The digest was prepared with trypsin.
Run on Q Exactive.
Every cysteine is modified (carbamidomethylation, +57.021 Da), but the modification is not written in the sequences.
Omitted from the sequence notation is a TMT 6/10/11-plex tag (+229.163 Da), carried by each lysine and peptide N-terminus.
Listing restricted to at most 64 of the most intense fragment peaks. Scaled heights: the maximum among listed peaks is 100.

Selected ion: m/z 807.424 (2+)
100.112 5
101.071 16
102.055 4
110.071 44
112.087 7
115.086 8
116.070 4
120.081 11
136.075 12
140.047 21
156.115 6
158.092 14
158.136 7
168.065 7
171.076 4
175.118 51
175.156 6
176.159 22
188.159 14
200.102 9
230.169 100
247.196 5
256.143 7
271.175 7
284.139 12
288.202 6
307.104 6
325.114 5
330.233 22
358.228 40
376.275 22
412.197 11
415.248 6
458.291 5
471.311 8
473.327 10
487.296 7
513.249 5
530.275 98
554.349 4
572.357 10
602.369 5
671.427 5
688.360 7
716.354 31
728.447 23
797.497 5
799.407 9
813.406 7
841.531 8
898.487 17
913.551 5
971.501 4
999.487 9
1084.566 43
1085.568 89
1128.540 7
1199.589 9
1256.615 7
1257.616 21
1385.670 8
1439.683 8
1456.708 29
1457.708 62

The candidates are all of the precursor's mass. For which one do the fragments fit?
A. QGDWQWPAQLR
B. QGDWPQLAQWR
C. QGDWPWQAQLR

The answer is C.

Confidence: 99%
Interpreted peaks: y1 = 175.118, y2 = 288.202, y4 = 487.296, y7 = 898.487, y8 = 1084.566, y9 = 1199.589, y10 = 1256.615, b1 = 358.228, b2 = 415.248, b3 = 530.275, b4 = 716.354, b5 = 813.406, b6 = 999.487, y1-NH3 = 158.092, y2-NH3 = 271.175, b3-NH3 = 513.249, a1 = 330.233, a4 = 688.360, internal-PWQ = 412.197, imm. Q = 101.071, imm. R-NH3 = 112.087, intact tag = 230.169